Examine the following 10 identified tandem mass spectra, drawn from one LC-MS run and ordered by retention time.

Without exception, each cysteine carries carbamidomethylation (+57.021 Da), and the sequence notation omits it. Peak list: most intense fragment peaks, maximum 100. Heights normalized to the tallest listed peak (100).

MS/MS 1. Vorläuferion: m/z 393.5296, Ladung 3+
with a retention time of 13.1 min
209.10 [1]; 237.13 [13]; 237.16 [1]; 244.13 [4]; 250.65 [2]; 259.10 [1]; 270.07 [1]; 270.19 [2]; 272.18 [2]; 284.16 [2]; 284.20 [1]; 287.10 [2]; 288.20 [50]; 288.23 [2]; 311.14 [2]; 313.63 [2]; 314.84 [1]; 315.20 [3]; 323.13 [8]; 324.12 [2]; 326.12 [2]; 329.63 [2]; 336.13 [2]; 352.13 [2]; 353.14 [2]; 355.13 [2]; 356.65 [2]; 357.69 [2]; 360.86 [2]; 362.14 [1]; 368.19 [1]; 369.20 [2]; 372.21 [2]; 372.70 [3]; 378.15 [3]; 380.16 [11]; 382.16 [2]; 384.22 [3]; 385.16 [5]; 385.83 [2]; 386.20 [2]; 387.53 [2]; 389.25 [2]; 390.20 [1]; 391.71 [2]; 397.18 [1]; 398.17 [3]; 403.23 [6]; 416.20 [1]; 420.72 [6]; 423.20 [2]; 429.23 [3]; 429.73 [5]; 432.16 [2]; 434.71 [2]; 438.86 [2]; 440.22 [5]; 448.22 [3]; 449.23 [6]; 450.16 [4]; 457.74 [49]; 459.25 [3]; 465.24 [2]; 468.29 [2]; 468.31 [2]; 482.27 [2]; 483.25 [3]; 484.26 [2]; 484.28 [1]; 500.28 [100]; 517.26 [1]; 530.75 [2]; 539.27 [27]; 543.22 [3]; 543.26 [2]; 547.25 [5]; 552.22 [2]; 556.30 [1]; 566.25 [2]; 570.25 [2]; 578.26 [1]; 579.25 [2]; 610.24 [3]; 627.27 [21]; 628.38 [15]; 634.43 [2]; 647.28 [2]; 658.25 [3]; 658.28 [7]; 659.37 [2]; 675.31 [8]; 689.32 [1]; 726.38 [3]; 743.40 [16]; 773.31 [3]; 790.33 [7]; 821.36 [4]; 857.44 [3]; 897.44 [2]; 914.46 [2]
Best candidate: TYGNDKPDIR (almost certain)
Modifications: none
Elemental formula: C50H79N15O18
Precursor error: -4.9 ppm
Bond coverage: 8 of 9
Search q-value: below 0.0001
Residues the ladder does not order: I9-R10
Fragment annotation:
| m/z | ion |
|---|---|
| 288.20 | y2 |
| 403.23 | y3 |
| 500.28 | y4 |
| 250.65 | y4++ |
| 628.38 | y5 |
| 743.40 | y6 |
| 372.21 | y6++ |
| 857.44 | y7 |
| 429.23 | y7++ |
| 914.46 | y8 |
| 457.74 | y8++ |
| 539.27 | y9++ |
| 270.19 | y2-H2O |
| 386.20 | y3-NH3 |
| 482.27 | y4-H2O |
| 483.25 | y4-NH3 |
| 726.38 | y6-NH3 |
| 420.72 | y7-NH3++ |
| 897.44 | y8-NH3 |
| 449.23 | y8-NH3++ |
| 530.75 | y9-NH3++ |
| 237.13 | a2 |
| 387.53 | precursor-H2O+++ |
| 244.13 | internal DK |
| 450.16 | internal YGND |

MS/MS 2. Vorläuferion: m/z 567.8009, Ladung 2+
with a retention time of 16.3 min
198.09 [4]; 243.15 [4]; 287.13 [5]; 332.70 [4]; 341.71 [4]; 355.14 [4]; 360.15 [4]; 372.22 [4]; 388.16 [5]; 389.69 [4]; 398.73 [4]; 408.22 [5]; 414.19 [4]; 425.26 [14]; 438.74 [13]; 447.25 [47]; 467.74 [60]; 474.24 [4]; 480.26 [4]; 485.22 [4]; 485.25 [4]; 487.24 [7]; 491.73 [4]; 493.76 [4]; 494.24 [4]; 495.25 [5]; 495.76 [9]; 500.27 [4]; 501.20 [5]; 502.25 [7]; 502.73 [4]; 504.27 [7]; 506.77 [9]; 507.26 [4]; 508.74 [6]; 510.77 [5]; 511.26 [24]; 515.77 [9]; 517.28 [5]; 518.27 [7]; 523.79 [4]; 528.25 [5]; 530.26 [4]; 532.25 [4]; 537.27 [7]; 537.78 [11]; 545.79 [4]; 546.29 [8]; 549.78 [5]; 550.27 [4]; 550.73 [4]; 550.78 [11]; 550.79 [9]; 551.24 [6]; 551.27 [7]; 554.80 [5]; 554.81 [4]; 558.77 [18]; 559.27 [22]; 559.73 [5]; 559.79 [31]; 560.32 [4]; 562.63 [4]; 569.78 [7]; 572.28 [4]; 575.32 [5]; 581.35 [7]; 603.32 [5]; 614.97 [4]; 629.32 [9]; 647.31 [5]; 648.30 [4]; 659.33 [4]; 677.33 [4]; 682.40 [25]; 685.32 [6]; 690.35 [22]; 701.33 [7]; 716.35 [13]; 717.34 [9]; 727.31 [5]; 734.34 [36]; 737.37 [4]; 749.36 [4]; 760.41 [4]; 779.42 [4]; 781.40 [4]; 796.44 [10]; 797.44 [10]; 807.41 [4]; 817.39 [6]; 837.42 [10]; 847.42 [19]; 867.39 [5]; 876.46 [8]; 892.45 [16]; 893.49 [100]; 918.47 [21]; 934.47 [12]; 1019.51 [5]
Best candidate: ISPFDSNAKR (highly likely)
Modifications: none
Elemental formula: C49H79N15O16
Precursor error: +3.8 ppm
Bond coverage: 6 of 9
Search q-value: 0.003
Residues the ladder does not order: N7-R10
Fragment annotation:
| m/z | ion |
|---|---|
| 575.32 | y5 |
| 690.35 | y6 |
| 837.42 | y7 |
| 934.47 | y8 |
| 467.74 | y8++ |
| 511.26 | y9++ |
| 647.31 | b6 |
| 502.25 | y9-H2O++ |

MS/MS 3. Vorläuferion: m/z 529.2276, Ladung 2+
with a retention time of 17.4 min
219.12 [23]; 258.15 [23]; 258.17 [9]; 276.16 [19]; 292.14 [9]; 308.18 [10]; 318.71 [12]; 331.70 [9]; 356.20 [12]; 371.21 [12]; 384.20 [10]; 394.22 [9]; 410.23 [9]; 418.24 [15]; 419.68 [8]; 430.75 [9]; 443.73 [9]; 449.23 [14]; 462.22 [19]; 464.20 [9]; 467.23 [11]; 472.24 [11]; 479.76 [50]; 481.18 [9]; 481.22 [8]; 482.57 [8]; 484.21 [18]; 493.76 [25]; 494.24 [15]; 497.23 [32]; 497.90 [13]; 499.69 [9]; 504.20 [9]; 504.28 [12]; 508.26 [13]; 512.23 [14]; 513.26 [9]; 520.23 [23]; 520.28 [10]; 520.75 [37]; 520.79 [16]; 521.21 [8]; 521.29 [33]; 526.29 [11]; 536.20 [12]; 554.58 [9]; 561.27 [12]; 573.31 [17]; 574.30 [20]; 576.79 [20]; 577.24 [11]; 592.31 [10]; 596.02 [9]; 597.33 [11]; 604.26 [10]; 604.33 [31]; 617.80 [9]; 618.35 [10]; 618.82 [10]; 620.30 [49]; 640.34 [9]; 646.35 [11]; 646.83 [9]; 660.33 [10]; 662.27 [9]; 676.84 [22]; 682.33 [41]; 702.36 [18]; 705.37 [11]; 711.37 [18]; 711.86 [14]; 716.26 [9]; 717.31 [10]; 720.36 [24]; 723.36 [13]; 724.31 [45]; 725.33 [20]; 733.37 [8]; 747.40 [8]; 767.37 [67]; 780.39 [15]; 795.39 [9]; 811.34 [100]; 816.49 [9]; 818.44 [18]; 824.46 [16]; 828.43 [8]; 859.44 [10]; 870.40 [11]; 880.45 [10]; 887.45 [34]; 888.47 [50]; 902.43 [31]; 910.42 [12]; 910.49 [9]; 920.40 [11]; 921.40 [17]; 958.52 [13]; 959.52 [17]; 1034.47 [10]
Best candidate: M[Oxidation]VSFDADEK (almost certain)
Modifications: oxidation on M1
Elemental formula: C44H68N10O18S
Precursor error: -2.6 ppm
Bond coverage: 6 of 8
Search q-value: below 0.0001
Residues the ladder does not order: A6-D7, E8-K9
Fragment annotation:
| m/z | ion |
|---|---|
| 276.16 | y2 |
| 462.22 | y4 |
| 577.24 | y5 |
| 724.31 | y6 |
| 811.34 | y7 |
| 910.42 | y8 |
| 258.15 | y2-H2O |
| 219.12 | a2 |
| 497.23 | precursor-CH4SO++ |
| 520.23 | precursor-H2O++ |

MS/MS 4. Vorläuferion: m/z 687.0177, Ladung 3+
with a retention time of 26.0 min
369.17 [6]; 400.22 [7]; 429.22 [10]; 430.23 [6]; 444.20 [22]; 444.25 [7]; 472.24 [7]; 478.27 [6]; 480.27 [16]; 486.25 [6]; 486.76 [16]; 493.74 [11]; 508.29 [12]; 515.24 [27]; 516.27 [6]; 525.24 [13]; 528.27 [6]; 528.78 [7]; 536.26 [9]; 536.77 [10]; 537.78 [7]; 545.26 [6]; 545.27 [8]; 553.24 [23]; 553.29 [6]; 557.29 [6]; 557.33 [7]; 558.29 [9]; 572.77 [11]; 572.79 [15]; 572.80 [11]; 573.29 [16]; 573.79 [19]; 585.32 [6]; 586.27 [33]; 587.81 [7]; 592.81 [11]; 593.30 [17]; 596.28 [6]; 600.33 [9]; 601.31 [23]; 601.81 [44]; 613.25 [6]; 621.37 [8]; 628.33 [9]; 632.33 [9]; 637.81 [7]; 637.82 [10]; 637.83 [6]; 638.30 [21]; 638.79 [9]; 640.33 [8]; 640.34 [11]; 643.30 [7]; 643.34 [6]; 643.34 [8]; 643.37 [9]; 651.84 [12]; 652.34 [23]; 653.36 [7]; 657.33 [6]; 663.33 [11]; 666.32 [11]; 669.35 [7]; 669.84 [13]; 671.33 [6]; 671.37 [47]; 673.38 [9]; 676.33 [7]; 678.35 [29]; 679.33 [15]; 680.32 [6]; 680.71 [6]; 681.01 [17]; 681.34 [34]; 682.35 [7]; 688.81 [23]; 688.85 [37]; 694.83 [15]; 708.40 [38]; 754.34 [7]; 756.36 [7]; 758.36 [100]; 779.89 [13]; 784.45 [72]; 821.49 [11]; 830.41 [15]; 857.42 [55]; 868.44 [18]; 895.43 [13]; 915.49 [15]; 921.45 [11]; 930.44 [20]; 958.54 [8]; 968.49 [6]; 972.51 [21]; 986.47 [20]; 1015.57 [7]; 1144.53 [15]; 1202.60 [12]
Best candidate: AKAETGLLMGTEVATAAHCK (highly likely)
Modifications: only the fixed ones
Elemental formula: C86H147N25O29S2
Precursor error: +3.6 ppm
Bond coverage: 15 of 19
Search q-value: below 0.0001
Residues the ladder does not order: A3-E4, A14-T15, H18-K20
Fragment annotation:
| m/z | ion |
|---|---|
| 444.20 | y3 |
| 515.24 | y4 |
| 586.27 | y5 |
| 758.36 | y7 |
| 857.42 | y8 |
| 429.22 | y8++ |
| 986.47 | y9 |
| 493.74 | y9++ |
| 1144.53 | y11 |
| 572.77 | y11++ |
| 638.30 | y12++ |
| 694.83 | y13++ |
| 779.89 | y15++ |
| 830.41 | y16++ |
| 930.44 | y18++ |
| 663.33 | y19+++ |
| 400.22 | b4 |
| 558.29 | b6 |
| 671.37 | b7 |
| 784.45 | b8 |
| 915.49 | b9 |
| 972.51 | b10 |
| 486.76 | b10++ |
| 1202.60 | b12 |
| 601.81 | b12++ |
| 921.45 | y18-H2O++ |
| 653.36 | b7-H2O |
| 528.27 | b11-H2O++ |
| 528.78 | b11-NH3++ |
| 593.30 | b12-NH3++ |
| 678.35 | b14-NH3++ |
| 868.44 | b18-NH3++ |
| 643.37 | a7 |
| 681.01 | precursor-H2O+++ |
| 681.34 | precursor-NH3+++ |
| 430.23 | internal KAET |
Apparently also in the isolation window: ATGEGHISSIVFR, 2+, precursor 687.36. Ions: b6 553.24, y5 621.37, b7 666.32, y6 708.40, y7 821.49, y8 958.54, y9 1015.57

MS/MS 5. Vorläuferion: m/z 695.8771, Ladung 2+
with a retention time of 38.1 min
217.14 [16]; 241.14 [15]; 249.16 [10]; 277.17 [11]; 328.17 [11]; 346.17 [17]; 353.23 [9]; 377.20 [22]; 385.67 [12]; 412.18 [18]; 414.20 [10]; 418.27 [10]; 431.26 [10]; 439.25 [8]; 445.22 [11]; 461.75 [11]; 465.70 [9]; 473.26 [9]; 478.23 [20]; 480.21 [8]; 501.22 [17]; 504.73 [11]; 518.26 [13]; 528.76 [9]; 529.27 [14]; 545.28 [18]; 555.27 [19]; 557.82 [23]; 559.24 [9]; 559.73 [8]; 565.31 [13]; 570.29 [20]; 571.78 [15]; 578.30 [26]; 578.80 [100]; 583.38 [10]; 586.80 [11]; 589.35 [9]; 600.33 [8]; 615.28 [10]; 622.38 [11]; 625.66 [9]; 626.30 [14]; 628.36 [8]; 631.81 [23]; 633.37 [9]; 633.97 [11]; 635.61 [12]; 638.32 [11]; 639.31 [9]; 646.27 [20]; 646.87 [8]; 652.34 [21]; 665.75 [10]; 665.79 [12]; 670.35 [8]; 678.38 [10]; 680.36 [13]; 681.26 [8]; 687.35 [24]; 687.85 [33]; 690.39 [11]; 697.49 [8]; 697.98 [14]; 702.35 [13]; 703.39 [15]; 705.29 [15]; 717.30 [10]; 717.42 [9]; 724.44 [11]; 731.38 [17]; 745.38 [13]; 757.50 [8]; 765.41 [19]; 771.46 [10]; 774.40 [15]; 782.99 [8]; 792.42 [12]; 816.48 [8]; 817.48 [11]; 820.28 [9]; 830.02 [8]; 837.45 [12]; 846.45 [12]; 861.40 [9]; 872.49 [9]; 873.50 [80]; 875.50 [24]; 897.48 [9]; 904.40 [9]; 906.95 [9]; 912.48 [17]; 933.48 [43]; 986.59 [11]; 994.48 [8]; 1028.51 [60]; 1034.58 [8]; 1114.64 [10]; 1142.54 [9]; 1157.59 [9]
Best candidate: FEQLGLNESLLK (highly likely)
Modifications: none
Elemental formula: C63H103N15O20
Precursor error: -7.7 ppm
Bond coverage: 6 of 11
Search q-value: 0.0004
Residues the ladder does not order: F1-E2, E8-K12
Fragment annotation:
| m/z | ion |
|---|---|
| 589.35 | y5 |
| 703.39 | y6 |
| 816.48 | y7 |
| 873.50 | y8 |
| 986.59 | y9 |
| 1114.64 | y10 |
| 557.82 | y10++ |
| 518.26 | b4 |
| 501.22 | b4-NH3 |
| 670.35 | b6-H2O |
Apparently also in the isolation window: SFKDFFQLETK, 2+, precursor 695.35. Ions: b4 478.23, y6 765.41, y7 912.48, b9 1142.54

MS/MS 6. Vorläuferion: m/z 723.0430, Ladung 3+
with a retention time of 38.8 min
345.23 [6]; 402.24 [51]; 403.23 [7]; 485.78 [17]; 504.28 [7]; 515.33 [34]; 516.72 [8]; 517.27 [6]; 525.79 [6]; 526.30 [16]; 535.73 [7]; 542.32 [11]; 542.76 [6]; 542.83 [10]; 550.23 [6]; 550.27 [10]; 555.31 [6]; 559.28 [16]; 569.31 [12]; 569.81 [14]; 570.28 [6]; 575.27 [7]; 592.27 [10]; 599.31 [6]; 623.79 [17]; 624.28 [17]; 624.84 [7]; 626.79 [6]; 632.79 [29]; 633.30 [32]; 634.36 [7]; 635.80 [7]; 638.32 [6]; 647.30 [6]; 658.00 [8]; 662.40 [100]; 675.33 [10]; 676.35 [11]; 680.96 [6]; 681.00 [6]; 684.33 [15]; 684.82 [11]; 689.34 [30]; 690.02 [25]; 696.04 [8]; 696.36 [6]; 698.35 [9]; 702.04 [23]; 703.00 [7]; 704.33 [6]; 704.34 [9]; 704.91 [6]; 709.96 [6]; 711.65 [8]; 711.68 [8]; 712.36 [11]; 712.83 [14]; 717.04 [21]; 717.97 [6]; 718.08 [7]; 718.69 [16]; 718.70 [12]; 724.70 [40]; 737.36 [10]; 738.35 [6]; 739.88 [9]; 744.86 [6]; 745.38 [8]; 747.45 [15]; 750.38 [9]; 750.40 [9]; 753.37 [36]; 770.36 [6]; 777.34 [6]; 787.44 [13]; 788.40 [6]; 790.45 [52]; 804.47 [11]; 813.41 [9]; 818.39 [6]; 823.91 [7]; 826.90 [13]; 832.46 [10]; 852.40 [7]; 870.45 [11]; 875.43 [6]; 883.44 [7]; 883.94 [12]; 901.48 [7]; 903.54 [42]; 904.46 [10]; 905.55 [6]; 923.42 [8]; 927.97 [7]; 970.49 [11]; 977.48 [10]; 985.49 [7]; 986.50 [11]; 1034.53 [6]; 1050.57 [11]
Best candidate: VPYKGELNESM[Oxidation]LQFIGGLR (almost certain)
Modifications: oxidation on M11
Elemental formula: C97H155N25O29S
Precursor error: -3.3 ppm
Bond coverage: 12 of 18
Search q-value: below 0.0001
Residues the ladder does not order: P2-Y3, K4-L7, G17-R19
Fragment annotation:
| m/z | ion |
|---|---|
| 345.23 | y3 |
| 402.24 | y4 |
| 515.33 | y5 |
| 662.40 | y6 |
| 790.45 | y7 |
| 903.54 | y8 |
| 1050.57 | y9 |
| 525.79 | y9++ |
| 569.31 | y10++ |
| 904.46 | y16++ |
| 1034.53 | y18++ |
| 690.02 | y18+++ |
| 787.44 | b7 |
| 901.48 | b8 |
| 559.28 | b10++ |
| 632.79 | b11++ |
| 689.34 | b12++ |
| 753.37 | b13++ |
| 826.90 | b14++ |
| 883.44 | b15++ |
| 517.27 | y9-NH3++ |
| 977.48 | y17-NH3++ |
| 550.27 | b10-H2O++ |
| 623.79 | b11-H2O++ |
| 624.28 | b11-NH3++ |
| 744.86 | b13-NH3++ |
| 818.39 | b14-NH3++ |
| 717.04 | precursor-H2O+++ |
| 569.81 | y10++ isotope |
| 633.30 | b11++ isotope |
| 883.94 | b15++ isotope |

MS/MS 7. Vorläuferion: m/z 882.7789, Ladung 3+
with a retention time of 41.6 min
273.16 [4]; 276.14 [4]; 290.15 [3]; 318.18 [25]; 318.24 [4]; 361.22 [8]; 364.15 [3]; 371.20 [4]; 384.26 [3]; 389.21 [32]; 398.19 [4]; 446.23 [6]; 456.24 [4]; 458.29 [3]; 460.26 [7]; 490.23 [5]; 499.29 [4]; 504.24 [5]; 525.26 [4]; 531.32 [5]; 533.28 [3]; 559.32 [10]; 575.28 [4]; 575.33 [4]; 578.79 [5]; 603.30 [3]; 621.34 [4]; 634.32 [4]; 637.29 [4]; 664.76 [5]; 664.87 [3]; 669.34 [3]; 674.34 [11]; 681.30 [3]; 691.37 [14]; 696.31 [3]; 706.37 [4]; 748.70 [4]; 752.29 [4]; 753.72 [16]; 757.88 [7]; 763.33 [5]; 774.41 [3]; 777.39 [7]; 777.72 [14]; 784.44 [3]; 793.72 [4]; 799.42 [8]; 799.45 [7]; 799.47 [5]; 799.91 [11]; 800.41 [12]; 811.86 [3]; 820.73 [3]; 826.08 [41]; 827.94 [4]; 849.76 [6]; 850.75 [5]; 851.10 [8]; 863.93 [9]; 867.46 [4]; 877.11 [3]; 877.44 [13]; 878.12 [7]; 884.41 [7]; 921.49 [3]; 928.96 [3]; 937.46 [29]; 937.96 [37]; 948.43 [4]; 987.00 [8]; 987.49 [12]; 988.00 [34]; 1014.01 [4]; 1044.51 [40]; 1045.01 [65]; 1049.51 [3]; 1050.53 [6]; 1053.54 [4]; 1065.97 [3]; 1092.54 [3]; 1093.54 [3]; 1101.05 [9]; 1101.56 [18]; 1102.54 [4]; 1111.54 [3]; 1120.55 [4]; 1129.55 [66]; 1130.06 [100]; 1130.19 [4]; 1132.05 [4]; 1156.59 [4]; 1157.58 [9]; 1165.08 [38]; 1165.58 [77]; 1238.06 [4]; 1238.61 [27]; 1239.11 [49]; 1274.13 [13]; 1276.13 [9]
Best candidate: VAFAGLDVFESEPKPEMAILMHSK (almost certain)
Modifications: none
Elemental formula: C120H188N28O35S2
Precursor error: -3.2 ppm
Bond coverage: 14 of 23
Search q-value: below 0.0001
Residues the ladder does not order: S11-E12, P13-K14, P15-M17, A18-M21, H22-K24
Fragment annotation:
| m/z | ion |
|---|---|
| 371.20 | y3 |
| 799.45 | y7 |
| 1156.59 | y10 |
| 578.79 | y10++ |
| 691.37 | y12++ |
| 799.42 | y14++ |
| 863.93 | y15++ |
| 937.46 | y16++ |
| 987.00 | y17++ |
| 1044.51 | y18++ |
| 1101.05 | y19++ |
| 1129.55 | y20++ |
| 1165.08 | y21++ |
| 1238.61 | y22++ |
| 826.08 | y22+++ |
| 1274.13 | y23++ |
| 318.18 | b3 |
| 389.21 | b4 |
| 446.23 | b5 |
| 559.32 | b6 |
| 674.34 | b7 |
| 634.32 | y11-NH3++ |
| 928.96 | y16-NH3++ |
| 1092.54 | y19-NH3++ |
| 1120.55 | y20-H2O++ |
| 1130.06 | b21-NH3++ |
| 361.22 | a4 |
| 531.32 | a6 |
| 877.11 | precursor-NH3+++ |
| 364.15 | internal FES |
| 937.96 | y16++ isotope |
| 987.49 | y17++ isotope |
| 1045.01 | y18++ isotope |
| 1101.56 | y19++ isotope |
| 1165.58 | y21++ isotope |
| 1239.11 | y22++ isotope |

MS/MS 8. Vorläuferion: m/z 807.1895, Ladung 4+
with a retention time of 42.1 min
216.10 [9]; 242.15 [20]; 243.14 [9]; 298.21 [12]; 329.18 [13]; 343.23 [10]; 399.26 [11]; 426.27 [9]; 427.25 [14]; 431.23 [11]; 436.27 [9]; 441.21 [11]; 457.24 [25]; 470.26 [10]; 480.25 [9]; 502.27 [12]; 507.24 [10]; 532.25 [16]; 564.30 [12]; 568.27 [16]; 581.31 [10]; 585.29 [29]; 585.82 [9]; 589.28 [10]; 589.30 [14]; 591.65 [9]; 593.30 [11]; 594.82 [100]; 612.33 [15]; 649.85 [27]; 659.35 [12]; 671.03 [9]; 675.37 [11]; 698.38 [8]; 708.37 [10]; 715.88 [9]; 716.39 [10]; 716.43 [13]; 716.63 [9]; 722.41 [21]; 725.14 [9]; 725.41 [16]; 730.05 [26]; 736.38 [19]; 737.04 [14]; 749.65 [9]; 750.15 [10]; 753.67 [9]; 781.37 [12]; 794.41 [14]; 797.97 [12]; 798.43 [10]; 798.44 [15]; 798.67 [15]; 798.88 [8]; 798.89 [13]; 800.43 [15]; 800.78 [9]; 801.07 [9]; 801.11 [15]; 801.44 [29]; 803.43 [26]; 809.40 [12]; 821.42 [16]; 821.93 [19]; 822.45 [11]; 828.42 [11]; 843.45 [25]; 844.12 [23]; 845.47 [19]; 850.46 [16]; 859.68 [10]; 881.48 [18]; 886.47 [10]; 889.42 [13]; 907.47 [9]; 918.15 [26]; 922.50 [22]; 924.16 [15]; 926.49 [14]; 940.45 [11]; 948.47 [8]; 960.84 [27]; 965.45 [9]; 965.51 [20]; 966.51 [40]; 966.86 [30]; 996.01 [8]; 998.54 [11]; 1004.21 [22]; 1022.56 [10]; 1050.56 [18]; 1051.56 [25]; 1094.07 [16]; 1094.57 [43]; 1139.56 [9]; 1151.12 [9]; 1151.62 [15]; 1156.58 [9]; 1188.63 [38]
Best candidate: SQLQQLEVISGLSAEEAKEQLVEGLKAEAK (highly likely)
Modifications: none
Elemental formula: C139H237N37O50
Precursor error: +4.6 ppm
Bond coverage: 13 of 29
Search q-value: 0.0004
Residues the ladder does not order: S1-Q2, G11-L12, S13-A14, E15-V22, G24-K30
Fragment annotation:
| m/z | ion |
|---|---|
| 716.43 | y7 |
| 845.47 | y8 |
| 886.47 | y16++ |
| 965.51 | y18++ |
| 1050.56 | y20++ |
| 1094.07 | y21++ |
| 800.43 | y23+++ |
| 843.45 | y24+++ |
| 966.51 | y27+++ |
| 725.14 | y27++++ |
| 1004.21 | y28+++ |
| 216.10 | b2 |
| 329.18 | b3 |
| 457.24 | b4 |
| 585.29 | b5 |
| 698.38 | b6 |
| 926.49 | b8 |
| 568.27 | b5-NH3 |
| 809.40 | b7-H2O |
| 1022.56 | b9-NH3 |
| 470.26 | internal QLEV |

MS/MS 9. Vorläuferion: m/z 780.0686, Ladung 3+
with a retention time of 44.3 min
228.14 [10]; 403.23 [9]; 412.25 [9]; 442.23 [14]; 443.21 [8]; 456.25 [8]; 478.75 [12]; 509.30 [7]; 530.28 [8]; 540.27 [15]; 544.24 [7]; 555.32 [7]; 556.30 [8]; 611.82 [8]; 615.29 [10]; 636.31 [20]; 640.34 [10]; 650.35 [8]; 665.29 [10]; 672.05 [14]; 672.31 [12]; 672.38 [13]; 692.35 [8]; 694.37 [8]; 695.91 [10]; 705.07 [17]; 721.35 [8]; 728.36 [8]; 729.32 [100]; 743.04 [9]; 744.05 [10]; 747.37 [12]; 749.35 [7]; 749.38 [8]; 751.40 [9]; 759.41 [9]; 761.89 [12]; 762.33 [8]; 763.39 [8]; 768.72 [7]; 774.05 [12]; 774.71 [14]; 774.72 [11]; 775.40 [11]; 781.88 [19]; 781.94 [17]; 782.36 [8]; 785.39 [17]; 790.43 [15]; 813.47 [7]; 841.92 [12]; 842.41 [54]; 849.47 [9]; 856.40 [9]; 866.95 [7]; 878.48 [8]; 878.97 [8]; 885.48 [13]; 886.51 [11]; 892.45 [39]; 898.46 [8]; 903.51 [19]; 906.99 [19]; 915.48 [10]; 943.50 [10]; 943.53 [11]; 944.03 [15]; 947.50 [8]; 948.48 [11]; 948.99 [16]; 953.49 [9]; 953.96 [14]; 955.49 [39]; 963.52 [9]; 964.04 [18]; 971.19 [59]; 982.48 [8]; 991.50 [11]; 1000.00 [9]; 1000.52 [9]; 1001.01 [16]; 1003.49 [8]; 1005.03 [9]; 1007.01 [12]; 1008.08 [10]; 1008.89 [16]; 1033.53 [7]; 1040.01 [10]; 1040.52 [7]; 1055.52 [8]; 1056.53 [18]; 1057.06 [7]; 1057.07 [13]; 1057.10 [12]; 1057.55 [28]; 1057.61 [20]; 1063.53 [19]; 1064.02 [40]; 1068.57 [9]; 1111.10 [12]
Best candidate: VLNDITIDEWAIIIGGDSHTR (almost certain)
Modifications: none
Elemental formula: C103H164N28O34
Precursor error: -5.3 ppm
Bond coverage: 11 of 20
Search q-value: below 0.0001
Residues the ladder does not order: V1-L2, N3-D4, D8-A11, D17-R21
Fragment annotation:
| m/z | ion |
|---|---|
| 615.29 | y5 |
| 672.31 | y6 |
| 729.32 | y7 |
| 842.41 | y8 |
| 955.49 | y9 |
| 1068.57 | y10 |
| 785.39 | y14++ |
| 841.92 | y15++ |
| 892.45 | y16++ |
| 948.99 | y17++ |
| 1063.53 | y19++ |
| 442.23 | b4 |
| 555.32 | b5 |
| 456.25 | internal LNDI |

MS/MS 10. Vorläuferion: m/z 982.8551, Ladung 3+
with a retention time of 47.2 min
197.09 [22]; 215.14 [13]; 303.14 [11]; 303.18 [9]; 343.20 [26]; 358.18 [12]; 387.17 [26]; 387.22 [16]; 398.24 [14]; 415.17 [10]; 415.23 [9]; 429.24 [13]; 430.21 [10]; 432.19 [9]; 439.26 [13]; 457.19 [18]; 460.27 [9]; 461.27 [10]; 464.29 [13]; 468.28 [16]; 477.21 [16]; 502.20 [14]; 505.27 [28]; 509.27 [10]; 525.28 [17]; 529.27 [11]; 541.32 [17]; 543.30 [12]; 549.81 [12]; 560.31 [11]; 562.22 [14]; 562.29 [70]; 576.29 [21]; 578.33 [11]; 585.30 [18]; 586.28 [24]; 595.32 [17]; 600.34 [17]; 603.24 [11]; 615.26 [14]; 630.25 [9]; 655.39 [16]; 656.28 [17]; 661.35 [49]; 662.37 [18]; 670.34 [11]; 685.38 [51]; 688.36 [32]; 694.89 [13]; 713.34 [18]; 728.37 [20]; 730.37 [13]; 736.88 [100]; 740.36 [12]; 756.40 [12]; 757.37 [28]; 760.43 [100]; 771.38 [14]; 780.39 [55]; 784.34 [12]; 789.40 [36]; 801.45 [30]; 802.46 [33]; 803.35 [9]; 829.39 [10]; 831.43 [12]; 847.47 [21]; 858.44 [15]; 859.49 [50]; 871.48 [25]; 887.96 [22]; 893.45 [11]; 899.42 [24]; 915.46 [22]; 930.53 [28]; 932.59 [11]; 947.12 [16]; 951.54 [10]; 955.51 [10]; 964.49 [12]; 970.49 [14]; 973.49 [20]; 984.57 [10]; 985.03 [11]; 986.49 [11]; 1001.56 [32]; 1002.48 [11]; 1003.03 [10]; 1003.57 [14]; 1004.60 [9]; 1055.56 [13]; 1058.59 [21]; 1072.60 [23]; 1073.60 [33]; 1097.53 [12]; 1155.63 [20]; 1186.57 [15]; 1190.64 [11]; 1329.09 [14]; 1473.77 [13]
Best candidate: VAFAADILSLATLTSPGEMGAAVVVGTTQR (almost certain)
Modifications: none
Elemental formula: C129H216N34O42S
Precursor error: -3.3 ppm
Bond coverage: 15 of 29
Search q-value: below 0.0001
Residues the ladder does not order: V1-I7, S9-L10, T12-T14, P16-E18, G20-A21, Q29-R30
Fragment annotation:
| m/z | ion |
|---|---|
| 303.18 | y2 |
| 505.27 | y4 |
| 562.29 | y5 |
| 661.35 | y6 |
| 760.43 | y7 |
| 859.49 | y8 |
| 930.53 | y9 |
| 1058.59 | y11 |
| 595.32 | y12++ |
| 736.88 | y15++ |
| 780.39 | y16++ |
| 973.49 | y20++ |
| 688.36 | b7 |
| 801.45 | b8 |
| 1001.56 | b10 |
| 1072.60 | b11 |
| 728.37 | y15-NH3++ |
| 771.38 | y16-H2O++ |
| 964.49 | y20-H2O++ |
| 670.34 | b7-H2O |
| 1155.63 | b12-H2O |
| 1473.77 | precursor++ |
| 387.22 | internal ATLT |
| 415.17 | internal PGEM |

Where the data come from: Species: Flavobacterium sp. F52. Experimental condition: material: whole cells; medium: minimal A medium with glucose. The digestion used trypsin. Acquisition was done on Orbitrap Fusion.